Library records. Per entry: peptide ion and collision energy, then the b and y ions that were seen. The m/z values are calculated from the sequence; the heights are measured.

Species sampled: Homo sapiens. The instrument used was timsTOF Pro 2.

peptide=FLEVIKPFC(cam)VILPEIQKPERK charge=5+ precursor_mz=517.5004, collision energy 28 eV
| 514.298 | 40 | y8(2+)
| 529.309 | 28 | y4
| 562.825 | 100 | y9(2+)
| 619.367 | 54 | y10(2+)
| 730.450 | 44 | b6
| 785.463 | 32 | y6
| 898.547 | 37 | y7
| 1027.589 | 13 | y8
| 1134.602 | 14 | b9
| 1233.670 | 19 | b10
| 1346.754 | 37 | b11

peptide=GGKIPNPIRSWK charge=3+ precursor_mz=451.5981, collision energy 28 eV
| 243.145 | 13 | b3
| 356.229 | 15 | b4
| 393.735 | 27 | y6(2+)
| 450.756 | 22 | y7(2+)
| 453.282 | 21 | b5
| 499.283 | 43 | y8(2+)
| 555.825 | 30 | y9(2+)
| 567.325 | 11 | b6
| 576.325 | 26 | y4
| 648.383 | 18 | y11(2+)
| 689.409 | 11 | y5
| 786.462 | 100 | y6
| 900.505 | 32 | y7
| 997.558 | 14 | y8

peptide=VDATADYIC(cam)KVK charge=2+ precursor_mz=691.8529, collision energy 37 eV
| 215.103 | 34 | b2
| 246.181 | 27 | y2
| 286.140 | 79 | b3
| 374.276 | 34 | y3
| 387.187 | 24 | b4
| 458.225 | 13 | b5
| 534.307 | 91 | y4
| 573.251 | 33 | b6
| 647.391 | 67 | y5
| 736.315 | 25 | b7
| 810.454 | 63 | y6
| 849.399 | 31 | b8
| 925.481 | 74 | y7
| 996.518 | 100 | y8
| 1009.430 | 29 | b9
| 1097.566 | 75 | y9
| 1137.525 | 12 | b10
| 1168.603 | 97 | y10
| 1236.593 | 23 | b11
| 1283.630 | 24 | y11

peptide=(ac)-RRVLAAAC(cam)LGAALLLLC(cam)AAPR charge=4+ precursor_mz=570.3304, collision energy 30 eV
| 527.303 | 39 | b9(2+)
| 626.851 | 43 | b12(2+)
| 683.393 | 100 | b13(2+)
| 687.361 | 92 | y6
| 739.935 | 53 | b14(2+)
| 800.445 | 76 | y7

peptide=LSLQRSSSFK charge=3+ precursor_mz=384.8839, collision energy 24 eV
| 201.123 | 29 | b2
| 294.181 | 33 | y2
| 356.193 | 30 | y6(2+)
| 381.213 | 20 | y3
| 420.222 | 64 | y7(2+)
| 476.764 | 38 | y8(2+)
| 520.280 | 100 | y9(2+)
| 711.378 | 14 | y6
| 839.437 | 18 | y7

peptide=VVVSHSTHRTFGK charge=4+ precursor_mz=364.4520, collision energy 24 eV
| 204.134 | 58 | y2
| 304.679 | 100 | y5(2+)
| 452.250 | 61 | y4
| 535.778 | 68 | y9(2+)
| 579.294 | 97 | y10(2+)
| 628.828 | 79 | y11(2+)
| 745.410 | 18 | y6
| 846.458 | 32 | y7
| 933.490 | 77 | y8

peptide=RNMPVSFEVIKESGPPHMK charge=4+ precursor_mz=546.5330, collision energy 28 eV
| 271.151 | 52 | b2
| 305.163 | 53 | y5(2+)
| 343.176 | 79 | b6(2+)
| 402.192 | 87 | b3
| 505.758 | 100 | y9(2+)
| 512.265 | 83 | y4
| 530.766 | 49 | b9(2+)
| 562.300 | 62 | y10(2+)
| 598.313 | 45 | b5
| 609.318 | 42 | y5
| 611.834 | 62 | y11(2+)
| 666.339 | 84 | y6
| 676.356 | 49 | y12(2+)
| 685.345 | 19 | b6
| 749.890 | 80 | y13(2+)
| 753.371 | 64 | y7
| 793.406 | 67 | y14(2+)
| 832.413 | 43 | b7
| 882.414 | 42 | y8
| 1010.509 | 19 | y9
| 1060.524 | 22 | b9
| 1123.593 | 33 | y10
| 1222.661 | 6 | y11

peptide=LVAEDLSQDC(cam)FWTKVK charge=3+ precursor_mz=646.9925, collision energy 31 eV
| 413.239 | 41 | b4
| 475.324 | 25 | y4
| 606.298 | 47 | y9(2+)
| 649.814 | 48 | y10(2+)
| 763.869 | 94 | y12(2+)
| 808.472 | 33 | y6
| 828.390 | 37 | y13(2+)
| 856.441 | 47 | b8
| 863.909 | 100 | y14(2+)
| 913.443 | 56 | y15(2+)
| 968.502 | 24 | y7
| 971.468 | 59 | b9

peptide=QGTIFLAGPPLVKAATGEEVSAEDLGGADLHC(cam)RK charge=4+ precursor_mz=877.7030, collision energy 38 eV
| 547.287 | 100 | b5
| 660.372 | 26 | b6
| 713.388 | 38 | y5
| 764.862 | 61 | y14(2+)
| 788.430 | 57 | b8
| 876.488 | 35 | b18(2+)
| 878.918 | 48 | y16(2+)
| 956.473 | 68 | y8
| 982.536 | 27 | b10
| 990.544 | 38 | b20(2+)
| 1013.495 | 60 | y9
| 1095.620 | 24 | b11
| 1194.688 | 55 | b12

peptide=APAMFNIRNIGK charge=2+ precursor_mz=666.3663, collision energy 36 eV
| 240.134 | 96 | b3
| 371.175 | 77 | b4
| 518.243 | 80 | b5
| 587.362 | 35 | y5
| 700.446 | 56 | y6
| 745.370 | 56 | b7
| 814.489 | 90 | y7
| 901.471 | 38 | b8
| 961.558 | 50 | y8
| 1015.514 | 27 | b9
| 1092.598 | 32 | y9
| 1128.598 | 100 | b10
| 1163.635 | 45 | y10
| 1185.620 | 75 | b11

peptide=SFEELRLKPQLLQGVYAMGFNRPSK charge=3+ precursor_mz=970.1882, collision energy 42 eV
| 606.277 | 81 | b5
| 671.380 | 73 | b11(2+)
| 727.922 | 100 | b12(2+)
| 791.951 | 46 | b13(2+)
| 805.432 | 37 | y7
| 869.996 | 77 | b15(2+)
| 936.472 | 61 | y8
| 951.528 | 60 | b16(2+)
| 953.504 | 53 | y17(2+)
| 1003.557 | 53 | b8
| 1007.509 | 51 | y9
| 1017.551 | 88 | y18(2+)
| 1052.567 | 98 | b18(2+)
| 1100.610 | 56 | b9
| 1170.572 | 29 | y10
| 1211.633 | 54 | b21(2+)
| 1228.668 | 47 | b10
| 1269.641 | 47 | y11
| 1326.662 | 28 | y12
| 1454.721 | 12 | y13

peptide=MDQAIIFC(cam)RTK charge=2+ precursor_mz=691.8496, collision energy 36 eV
| 247.075 | 13 | b2
| 248.160 | 12 | y2
| 375.133 | 66 | b3
| 404.262 | 7 | y3
| 446.170 | 36 | b4
| 559.254 | 33 | b5
| 564.292 | 45 | y4
| 672.339 | 7 | b6
| 711.361 | 56 | y5
| 819.407 | 11 | b7
| 824.445 | 54 | y6
| 937.529 | 100 | y7
| 979.438 | 5 | b8
| 1008.566 | 33 | y8
| 1135.539 | 4 | b9
| 1136.625 | 9 | y9
| 1236.586 | 8 | b10
| 1251.651 | 7 | y10

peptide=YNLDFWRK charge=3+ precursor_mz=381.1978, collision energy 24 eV
| 278.114 | 77 | b2
| 303.214 | 100 | y2
| 432.740 | 81 | y6(2+)
| 489.293 | 39 | y3
| 506.225 | 63 | b4
| 636.362 | 53 | y4
| 751.389 | 49 | y5
| 864.473 | 93 | y6